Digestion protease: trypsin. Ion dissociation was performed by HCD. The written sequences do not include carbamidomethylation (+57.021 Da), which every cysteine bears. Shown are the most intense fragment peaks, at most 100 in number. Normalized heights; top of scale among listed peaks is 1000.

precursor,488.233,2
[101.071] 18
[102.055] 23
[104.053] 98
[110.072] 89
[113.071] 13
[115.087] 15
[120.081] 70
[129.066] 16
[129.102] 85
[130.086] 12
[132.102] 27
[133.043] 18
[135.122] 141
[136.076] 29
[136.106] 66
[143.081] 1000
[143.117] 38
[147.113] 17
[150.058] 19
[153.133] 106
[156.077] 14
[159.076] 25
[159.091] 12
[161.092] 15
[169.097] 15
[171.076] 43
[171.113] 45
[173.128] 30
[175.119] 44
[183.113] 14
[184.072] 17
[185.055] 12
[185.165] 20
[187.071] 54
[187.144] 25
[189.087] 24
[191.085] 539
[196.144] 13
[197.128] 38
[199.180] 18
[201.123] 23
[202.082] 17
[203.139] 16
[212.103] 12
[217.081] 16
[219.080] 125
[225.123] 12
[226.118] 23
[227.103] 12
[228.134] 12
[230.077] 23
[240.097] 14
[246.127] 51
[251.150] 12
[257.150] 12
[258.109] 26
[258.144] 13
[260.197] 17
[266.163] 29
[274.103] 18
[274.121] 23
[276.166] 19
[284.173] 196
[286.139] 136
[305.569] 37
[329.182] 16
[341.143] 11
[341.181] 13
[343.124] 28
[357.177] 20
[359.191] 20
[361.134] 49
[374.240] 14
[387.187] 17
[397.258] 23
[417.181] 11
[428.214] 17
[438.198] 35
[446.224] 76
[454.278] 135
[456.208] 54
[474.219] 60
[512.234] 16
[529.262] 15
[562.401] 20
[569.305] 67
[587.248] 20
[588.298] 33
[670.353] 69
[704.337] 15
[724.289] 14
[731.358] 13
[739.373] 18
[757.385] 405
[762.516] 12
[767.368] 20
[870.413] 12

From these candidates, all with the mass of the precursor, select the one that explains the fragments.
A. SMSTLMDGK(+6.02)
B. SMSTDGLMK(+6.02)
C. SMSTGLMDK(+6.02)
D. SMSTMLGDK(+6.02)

B: SMSTDGLMK(+6.02). Matched b and y ion counts: 5 for A, 8 for B, 5 for C and 5 for D.

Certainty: 99%
Identified fragments: immonium M = 104.05, y1-18 = 135.12, y1-17 = 136.11, y1 = 153.13, a2 = 191.09, b2 = 219.08, y2-18 = 266.16, internal-TDG = 274.10, y2 = 284.17, internal-DGL = 286.14, internal-STDG = 361.13, internal-TDGL = 387.19, y3 = 397.26, internal-DGLM = 417.18, y4 = 454.28, y5 = 569.31, y6 = 670.35, y7-18 = 739.37, y7 = 757.39, y8-18 = 870.41